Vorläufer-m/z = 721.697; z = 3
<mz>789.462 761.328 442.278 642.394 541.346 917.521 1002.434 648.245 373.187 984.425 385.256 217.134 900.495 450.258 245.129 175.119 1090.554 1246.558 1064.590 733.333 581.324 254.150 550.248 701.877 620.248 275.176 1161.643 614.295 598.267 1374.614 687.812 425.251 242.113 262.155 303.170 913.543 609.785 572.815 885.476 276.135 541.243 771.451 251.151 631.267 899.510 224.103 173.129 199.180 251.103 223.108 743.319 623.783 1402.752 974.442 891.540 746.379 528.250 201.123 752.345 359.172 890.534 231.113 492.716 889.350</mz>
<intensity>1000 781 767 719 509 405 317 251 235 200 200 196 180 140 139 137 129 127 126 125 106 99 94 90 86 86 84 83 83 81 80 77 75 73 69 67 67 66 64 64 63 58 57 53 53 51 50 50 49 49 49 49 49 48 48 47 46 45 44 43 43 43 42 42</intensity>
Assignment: YSEMHIPGSPFQFTVGPLR
Confidence: 0.99
Next best: none found
Mods: none | Elemental formula: C100H147N25O27S | Share of listed intensity explained: 89% | Bonds covered: 12 of 18 | Measured neutral mass: 2162.069 Da | Order not fixed by the main ion series: Y1-S2, E3-H5, P7-S9, P17-L18
Peak assignments: y1 = 175.119; y3 = 385.256; y4 = 442.278; y5 = 541.346; y6 = 642.394; y7 = 789.462; y8 = 917.521; y9 = 1064.590; y10 = 1161.643; y10++ = 581.324; y13 = 1402.752; y13++ = 701.877; b2 = 251.103; b5 = 648.245; b6 = 761.328; b9 = 1002.434; b10++ = 550.248; b11 = 1246.558; b11++ = 623.783; b12 = 1374.614; b12++ = 687.812; y4-NH3 = 425.251; y7-H2O = 771.451; y8-H2O = 899.510; y8-NH3 = 900.495; y8-H2O++ = 450.258; y10-NH3++ = 572.815; b6-H2O = 743.319; b9-H2O = 984.425; b9-H2O++ = 492.716; b10-H2O++ = 541.243; b13-H2O++ = 752.345; a2 = 223.108; a5 = 620.248; a6 = 733.333; a9 = 974.442; internal TV-CO = 173.129; internal TV = 201.123; internal PF-CO = 217.134; internal PGS-H2O = 224.103; internal PGS = 242.113; internal PF = 245.129; internal HI = 251.151; internal VGP = 254.150; internal FQ = 276.135; internal PFQ = 373.187; internal PGSPFQ = 614.295

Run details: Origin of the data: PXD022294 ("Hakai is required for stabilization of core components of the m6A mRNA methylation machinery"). Sample from Drosophila melanogaster. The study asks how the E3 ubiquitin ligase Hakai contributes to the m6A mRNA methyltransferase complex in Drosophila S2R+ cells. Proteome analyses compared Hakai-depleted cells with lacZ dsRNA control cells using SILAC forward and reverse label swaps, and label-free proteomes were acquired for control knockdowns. The peptides result from digestion with trypsin. Instrument used: Q Exactive Plus. Fragmentation used: HCD.